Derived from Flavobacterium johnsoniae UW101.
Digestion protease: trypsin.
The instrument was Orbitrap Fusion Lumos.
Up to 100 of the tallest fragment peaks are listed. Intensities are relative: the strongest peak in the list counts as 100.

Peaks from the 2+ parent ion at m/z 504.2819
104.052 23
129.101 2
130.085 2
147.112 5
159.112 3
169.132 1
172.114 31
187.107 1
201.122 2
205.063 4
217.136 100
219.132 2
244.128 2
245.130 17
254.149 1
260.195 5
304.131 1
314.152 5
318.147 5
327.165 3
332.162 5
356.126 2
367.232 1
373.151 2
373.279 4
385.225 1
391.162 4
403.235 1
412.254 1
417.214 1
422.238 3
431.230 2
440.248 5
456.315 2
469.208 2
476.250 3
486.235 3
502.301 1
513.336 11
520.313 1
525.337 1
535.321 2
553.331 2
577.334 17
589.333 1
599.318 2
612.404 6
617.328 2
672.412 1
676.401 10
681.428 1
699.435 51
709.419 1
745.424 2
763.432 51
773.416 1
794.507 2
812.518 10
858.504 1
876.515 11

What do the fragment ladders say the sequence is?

Given a precursor m/z of 504.2819 and a charge of 2+, the neutral mass equals 1006.549 Da.

Here is the y series, read from the C-terminus and starting from water plus a proton (19.018):
y1 147.112: +128.094 = K
y2 260.195: +113.083 = L/I
y3 373.279: +113.084 = L/I
y4 520.313: +147.034 = M(+15.99)
y5 577.334: +57.021 = G
y6 676.401: +99.067 = V
y7 763.432: +87.031 = S
y8 876.515: +113.083 = L/I
Gap from the last y ion to MH+: 131.04 = M

b ladder as read from the N-terminus, with a proton (1.007) as the base:
b2 245.130: +244.123 = a gap consistent with F + P, or L/I + M
b3 332.162: +87.032 = S
b4 431.230: +99.068 = V

Match = MLSVGM[Oxidation]LIK, mass (calc.) = 1006.556 Da. The mass differences alone cannot distinguish L from I.

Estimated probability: 99%
Labelled peaks:
- 147.112: y_1
- 260.195: y_2
- 373.279: y_3
- 520.313: y_4
- 577.334: y_5
- 676.401: y_6
- 763.432: y_7
- 876.515: y_8
- 245.130: b_2
- 332.162: b_3
- 431.230: b_4
- 129.101: y_1-H2O
- 130.085: y_1-NH3
- 456.315: y_4-CH4SO
- 502.301: y_4-H2O
- 513.336: y_5-CH4SO
- 612.404: y_6-CH4SO
- 699.435: y_7-CH4SO
- 745.424: y_7-H2O
- 812.518: y_8-CH4SO
- 858.504: y_8-H2O
- 314.152: b_3-H2O
- 217.136: a_2
- 403.235: a_4
- 159.112: internal SV-CO
- 187.107: internal SV
- 201.122: internal LS
- 205.063: internal GM[Oxidation]
- 244.128: internal SVG
- 304.131: internal VGM[Oxidation]
- 318.147: internal GM[Oxidation]L
- 391.162: internal SVGM[Oxidation]
- 417.214: internal VGM[Oxidation]L
- 104.052: M immonium